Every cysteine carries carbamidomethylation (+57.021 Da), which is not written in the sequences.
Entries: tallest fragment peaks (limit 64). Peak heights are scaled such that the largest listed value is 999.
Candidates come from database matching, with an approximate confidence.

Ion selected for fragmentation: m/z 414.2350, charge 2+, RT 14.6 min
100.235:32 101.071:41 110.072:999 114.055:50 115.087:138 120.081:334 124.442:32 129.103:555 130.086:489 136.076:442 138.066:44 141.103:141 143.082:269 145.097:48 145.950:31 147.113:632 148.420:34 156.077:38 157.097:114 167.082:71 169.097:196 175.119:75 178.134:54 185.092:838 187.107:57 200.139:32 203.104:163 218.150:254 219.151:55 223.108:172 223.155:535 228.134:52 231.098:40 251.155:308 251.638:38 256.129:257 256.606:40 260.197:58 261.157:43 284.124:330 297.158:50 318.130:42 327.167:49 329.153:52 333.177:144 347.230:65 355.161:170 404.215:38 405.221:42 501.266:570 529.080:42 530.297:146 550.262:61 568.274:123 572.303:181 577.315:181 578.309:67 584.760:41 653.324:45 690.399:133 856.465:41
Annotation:
y(1): 147.11
y(2): 260.20
y(3): 347.23
y(5): 577.32
y(6): 690.40
b(5): 568.27
y(1)-H2O: 129.10
y(1)-NH3: 130.09
b(5)-H2O: 550.26
a(2): 223.16
internal TES: 318.13
immonium H: 110.07
Likeliest peptide: HITESLK, secure, 99%
Mods: none
Chemical formula: C36H62N10O12
Calculated monoisotopic mass: 826.4549 Da
Share of listed intensity explained: 37%
Bond coverage: 5 of 6
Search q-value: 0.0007
From protein: Os01g0142200 protein (Os01g0142200, A0A0P0UY35)
Protein positions: 87-93
Organism: Oryza sativa
Precursor neutral mass: 826.455 Da

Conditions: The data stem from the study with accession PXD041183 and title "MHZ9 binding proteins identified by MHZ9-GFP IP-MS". Taxonomy: Oryza sativa. Sample conditions: material: etiolated seedlings; treatment: ethylene; dose: 10 μL/L; time: 8 h ethylene, 2-day-old seedlings; extract: GFP-Trap immunoprecipitation. The proteins had been digested by trypsin. What were the spectra measured on? Q Exactive.